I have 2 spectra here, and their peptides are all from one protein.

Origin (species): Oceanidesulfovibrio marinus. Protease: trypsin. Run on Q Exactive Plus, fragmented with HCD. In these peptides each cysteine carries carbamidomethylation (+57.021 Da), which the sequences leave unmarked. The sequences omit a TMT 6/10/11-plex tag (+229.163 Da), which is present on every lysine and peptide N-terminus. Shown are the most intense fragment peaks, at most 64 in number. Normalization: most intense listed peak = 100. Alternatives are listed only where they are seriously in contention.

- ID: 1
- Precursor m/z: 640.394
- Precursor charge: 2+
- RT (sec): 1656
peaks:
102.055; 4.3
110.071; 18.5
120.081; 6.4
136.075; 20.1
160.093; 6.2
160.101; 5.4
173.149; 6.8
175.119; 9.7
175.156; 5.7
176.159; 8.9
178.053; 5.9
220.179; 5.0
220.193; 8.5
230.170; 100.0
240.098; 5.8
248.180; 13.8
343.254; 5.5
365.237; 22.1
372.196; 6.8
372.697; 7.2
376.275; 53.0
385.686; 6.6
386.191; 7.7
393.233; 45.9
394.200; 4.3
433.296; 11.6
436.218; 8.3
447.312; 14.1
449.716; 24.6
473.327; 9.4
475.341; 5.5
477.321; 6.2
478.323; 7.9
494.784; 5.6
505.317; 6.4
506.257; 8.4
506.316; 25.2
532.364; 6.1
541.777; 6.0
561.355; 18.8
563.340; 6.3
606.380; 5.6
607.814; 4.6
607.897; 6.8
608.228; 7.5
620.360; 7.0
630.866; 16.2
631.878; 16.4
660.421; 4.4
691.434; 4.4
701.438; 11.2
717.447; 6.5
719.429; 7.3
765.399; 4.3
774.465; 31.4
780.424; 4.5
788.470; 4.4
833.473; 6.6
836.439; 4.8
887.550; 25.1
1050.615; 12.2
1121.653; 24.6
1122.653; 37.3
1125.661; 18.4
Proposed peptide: YLGGVNAK
Assignment confidence: 99%
Ions assigned:
imm Y 136.08
tag ion 230.17
a1+ 365.24
y1+ 376.28
b1+ 393.23
y2+ 447.31
a2+ 478.32
b2+ 506.32
y3+ 561.36
b3+ 563.34
b4+ 620.36
prec-NH3++ 631.88
y4+ 660.42
a5+ 691.43
y5+ 717.45
b5+ 719.43
y6+ 774.47
b6+ 833.47
y7+ 887.55

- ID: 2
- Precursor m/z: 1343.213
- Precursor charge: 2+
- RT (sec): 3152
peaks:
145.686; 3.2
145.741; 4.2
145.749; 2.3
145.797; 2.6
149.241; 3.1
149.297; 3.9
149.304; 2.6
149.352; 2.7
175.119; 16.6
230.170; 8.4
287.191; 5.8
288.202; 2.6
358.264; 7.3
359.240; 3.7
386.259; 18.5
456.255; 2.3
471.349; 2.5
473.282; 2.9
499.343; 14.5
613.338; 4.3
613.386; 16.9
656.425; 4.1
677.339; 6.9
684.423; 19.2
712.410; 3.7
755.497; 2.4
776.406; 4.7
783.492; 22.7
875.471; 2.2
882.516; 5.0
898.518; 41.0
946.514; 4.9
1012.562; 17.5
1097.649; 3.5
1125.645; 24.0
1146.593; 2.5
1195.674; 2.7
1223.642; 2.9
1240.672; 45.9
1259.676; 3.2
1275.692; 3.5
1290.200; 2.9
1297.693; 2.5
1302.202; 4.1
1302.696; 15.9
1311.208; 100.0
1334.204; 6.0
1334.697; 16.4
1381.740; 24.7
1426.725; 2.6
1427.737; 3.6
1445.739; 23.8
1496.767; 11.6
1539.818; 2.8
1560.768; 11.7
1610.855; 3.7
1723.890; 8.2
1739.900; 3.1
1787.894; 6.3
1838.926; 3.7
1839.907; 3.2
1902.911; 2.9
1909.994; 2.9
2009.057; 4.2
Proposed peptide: GVLNAVDNIN[+0.9840]GEIAEAVVGM[+15.9949]NAIR
Assignment confidence: 99%
Ions assigned:
y1+ 175.12
tag ion 230.17
b1+ 287.19
y2+ 288.20
a2+ 358.26
y3+ 359.24
b2+ 386.26
y4-NH3+ 456.26
a3+ 471.35
y4+ 473.28
b3+ 499.34
y6-CH4SO+ 613.34
b4+ 613.39
a5+ 656.43
y6+ 677.34
b5+ 684.42
y7-CH4SO+ 712.41
a6+ 755.50
y7+ 776.41
b6+ 783.49
y8+ 875.47
y9-CH4SO+ 882.52
b7+ 898.52
y9+ 946.51
b8+ 1012.56
a9+ 1097.65
b9+ 1125.65
y11+ 1146.59
y12-CH4SO+ 1195.67
b10-NH3+ 1223.64
b10+ 1240.67
y12+ 1259.68
b11+ 1297.69
prec-CH4SO++ 1311.21
prec-H2O++ 1334.20
prec-NH3++ 1334.70
y14-CH4SO+ 1381.74
b12+ 1426.73
y14-H2O+ 1427.74
y14+ 1445.74
y15-CH4SO+ 1496.77
b13+ 1539.82
y15+ 1560.77
b14+ 1610.86
y17-CH4SO+ 1723.89
b15+ 1739.90
y17+ 1787.89
y18-CH4SO+ 1838.93
y18+ 1902.91
b17+ 1909.99
b18+ 2009.06

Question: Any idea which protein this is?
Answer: Enolase (eno, A0A6P1ZJP1).

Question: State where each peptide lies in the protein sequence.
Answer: GVLNAVDNINGEIAEAVVGMNAIR (63-86), YLGGVNAK (133-140).

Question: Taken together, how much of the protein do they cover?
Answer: 32 of the 436 residues, or 7%.